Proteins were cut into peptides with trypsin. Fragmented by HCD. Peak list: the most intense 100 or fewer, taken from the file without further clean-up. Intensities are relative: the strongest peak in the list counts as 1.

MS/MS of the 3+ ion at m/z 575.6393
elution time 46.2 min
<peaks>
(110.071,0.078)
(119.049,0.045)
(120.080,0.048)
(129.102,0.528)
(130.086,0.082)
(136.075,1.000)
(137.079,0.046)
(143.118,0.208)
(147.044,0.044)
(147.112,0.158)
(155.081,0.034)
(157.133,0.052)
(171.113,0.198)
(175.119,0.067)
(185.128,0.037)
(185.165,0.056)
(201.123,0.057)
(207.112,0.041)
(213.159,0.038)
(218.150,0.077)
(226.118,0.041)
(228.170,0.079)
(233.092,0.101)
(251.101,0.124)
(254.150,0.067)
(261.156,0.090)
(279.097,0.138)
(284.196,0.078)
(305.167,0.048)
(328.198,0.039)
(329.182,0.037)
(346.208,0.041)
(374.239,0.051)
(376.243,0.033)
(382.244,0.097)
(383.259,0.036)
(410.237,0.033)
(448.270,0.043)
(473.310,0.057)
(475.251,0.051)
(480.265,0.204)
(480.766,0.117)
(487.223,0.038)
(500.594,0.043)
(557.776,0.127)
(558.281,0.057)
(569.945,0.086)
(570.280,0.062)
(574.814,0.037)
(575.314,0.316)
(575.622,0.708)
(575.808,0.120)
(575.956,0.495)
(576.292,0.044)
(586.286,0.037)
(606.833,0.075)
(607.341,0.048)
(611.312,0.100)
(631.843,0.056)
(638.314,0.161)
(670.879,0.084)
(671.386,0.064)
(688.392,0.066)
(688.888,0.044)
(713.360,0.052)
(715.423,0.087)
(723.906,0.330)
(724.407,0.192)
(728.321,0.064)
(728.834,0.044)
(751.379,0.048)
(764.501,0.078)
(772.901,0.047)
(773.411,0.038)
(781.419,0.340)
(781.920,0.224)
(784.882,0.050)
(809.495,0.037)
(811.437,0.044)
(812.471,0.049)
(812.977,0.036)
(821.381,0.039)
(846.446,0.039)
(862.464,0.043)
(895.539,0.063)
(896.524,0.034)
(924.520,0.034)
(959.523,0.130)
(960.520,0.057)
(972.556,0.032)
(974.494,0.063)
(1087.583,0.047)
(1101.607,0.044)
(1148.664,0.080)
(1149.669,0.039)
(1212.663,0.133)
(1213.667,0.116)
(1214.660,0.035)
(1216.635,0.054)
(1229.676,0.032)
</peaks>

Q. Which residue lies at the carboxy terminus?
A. It is lysine (K).

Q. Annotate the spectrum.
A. y1 (147.112); y2 (218.150); y3 (346.208); y4 (475.251); y5 (638.314); y10++ (631.843); y11++ (688.392); y12++ (723.906); y13++ (781.419); b2 (279.097); b7 (846.446); b9 (1087.583); y1-H2O (129.102); y1-NH3 (130.086); y2-NH3 (201.123); y3-H2O (328.198); y3-NH3 (329.182); y13-NH3++ (772.901); a2 (251.101); Imm-Y (136.075); Imm-Y iso1 (137.079); y11++ iso1 (688.888); y12++ iso1 (724.407); y13++ iso1 (781.920)

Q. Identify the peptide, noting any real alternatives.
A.
  YDAIRINQLYEQAK, probability 99%